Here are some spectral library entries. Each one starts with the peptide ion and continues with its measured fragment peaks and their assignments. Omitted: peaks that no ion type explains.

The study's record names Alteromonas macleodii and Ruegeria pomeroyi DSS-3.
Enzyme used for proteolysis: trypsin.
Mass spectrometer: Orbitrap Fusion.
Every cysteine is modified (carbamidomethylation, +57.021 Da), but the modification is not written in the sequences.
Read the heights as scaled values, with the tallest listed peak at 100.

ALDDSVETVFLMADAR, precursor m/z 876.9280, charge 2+
157.134(40.7%) a2
158.092(4.1%) y1-NH3
173.129(8.2%) int(TV-CO)
175.119(18.2%) y1
185.129(28.7%) b2
187.108(4.9%) int(SV)
201.124(15.0%) int(TV)
203.067(6.6%) int(DS)
229.117(15.0%) int(LD)
231.062(8.3%) int(DD)
246.156(94.0%) y2
258.109(9.0%) int(ADA)
282.145(9.6%) b3-H2O
300.083(20.1%) int(DDS-H2O)
300.156(23.8%) b3
318.092(14.6%) int(DDS)
344.147(10.7%) int(LDD)
361.184(12.1%) y3
415.185(15.2%) b4
417.159(4.7%) int(DDSV)
431.179(4.9%) int(LDDS)
432.221(15.0%) y4
484.203(10.4%) b5-H2O
502.215(12.9%) b5
563.262(27.1%) y5
583.274(6.9%) b6-H2O
601.287(4.8%) b6
676.348(26.0%) y6
813.360(4.9%) b8-H2O
823.414(76.9%) y7
922.485(33.0%) y8
1023.530(59.8%) y9
1134.567(10.0%) y10-H2O
1152.574(100.0%) y10
1251.642(28.2%) y11
1338.674(20.4%) y12
1453.700(11.9%) y13
1568.731(17.9%) y14
Certainty: secure

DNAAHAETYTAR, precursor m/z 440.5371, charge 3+
155.081(2.2%) int(TA-H2O)
158.092(13.1%) y1-NH3
173.092(7.2%) int(TA)
175.119(44.0%) y1
181.108(13.1%) int(AH-CO)
201.087(1.9%) int(AE)
202.083(11.8%) a2
209.104(41.1%) int(AH)
212.066(10.8%) b2-H2O
213.051(16.6%) b2-NH3
229.129(7.1%) y2-NH3
230.077(26.3%) b2
237.123(8.3%) int(TY-CO)
246.156(30.1%) y2
265.119(2.1%) int(TY)
280.141(20.3%) int(AAH)
284.089(1.6%) b3-NH3
301.115(2.1%) b3
320.135(4.3%) int(HAE-H2O)
329.193(2.5%) y3-H2O
330.178(6.3%) y3-NH3
338.145(5.3%) int(HAE)
347.204(100.0%) y3
351.175(2.1%) int(AAHA)
409.186(1.8%) int(AHAE)
465.725(7.3%) y8-H2O²⁺
474.730(34.4%) y8²⁺
492.184(13.1%) b5-NH3
492.253(3.7%) y4-H2O
493.245(2.0%) y4-NH3
501.242(1.5%) y9-H2O²⁺
501.745(1.8%) y9-H2O²⁺ 13C
510.266(40.3%) y4
545.770(11.7%) y10²⁺
563.219(12.3%) b6-NH3
593.309(2.5%) y5-H2O
594.284(5.6%) y5-NH3
602.793(2.6%) y11²⁺
611.316(28.0%) y5
692.266(11.5%) b7-NH3
722.346(7.0%) y6-H2O
740.358(28.9%) y6
792.333(2.0%) b8-H2O
811.394(58.5%) y7
948.454(5.8%) y8
Certainty: secure